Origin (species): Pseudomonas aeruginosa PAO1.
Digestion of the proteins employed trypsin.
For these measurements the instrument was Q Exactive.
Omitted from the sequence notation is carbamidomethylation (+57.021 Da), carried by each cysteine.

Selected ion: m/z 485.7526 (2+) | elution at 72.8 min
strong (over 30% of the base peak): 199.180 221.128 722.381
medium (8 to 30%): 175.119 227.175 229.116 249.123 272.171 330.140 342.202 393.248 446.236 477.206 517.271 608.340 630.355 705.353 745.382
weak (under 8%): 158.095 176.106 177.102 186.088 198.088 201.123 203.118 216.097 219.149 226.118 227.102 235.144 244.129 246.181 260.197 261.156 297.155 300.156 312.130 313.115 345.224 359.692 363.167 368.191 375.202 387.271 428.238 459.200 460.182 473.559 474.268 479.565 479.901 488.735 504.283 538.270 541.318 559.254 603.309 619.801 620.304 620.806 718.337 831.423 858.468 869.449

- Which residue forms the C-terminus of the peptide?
  Residue: lysine (K).

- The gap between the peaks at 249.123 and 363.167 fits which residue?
  The gap equals 114.044 and corresponds to asparagine (N), which has a residue mass of 114.043.

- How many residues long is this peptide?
  8 residues long.

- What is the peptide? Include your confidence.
  TFNSQFVK, near certain, 99%

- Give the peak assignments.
  221.128 a2; 246.181 y2; 249.123 b2; 261.156 y4 2+; 312.130 int NSQ-H2O; 330.140 int NSQ; 363.167 b3; 375.202 int QFV; 393.248 y3; 477.206 int FNSQ; 504.283 y4-NH3; 608.340 y5; 705.353 y6-NH3; 722.381 y6; 869.449 y7

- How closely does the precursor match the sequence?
  The deviation from the calculated m/z of 485.7533 is -1.4 ppm.

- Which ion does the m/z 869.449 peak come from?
  The peak at m/z 869.449 is the ion y7, which here means the last 7 residues (FNSQFVK), charge 1+.

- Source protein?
  Bifunctional purine biosynthesis protein PurH (purH, Q9HUV9), residues 216 to 223.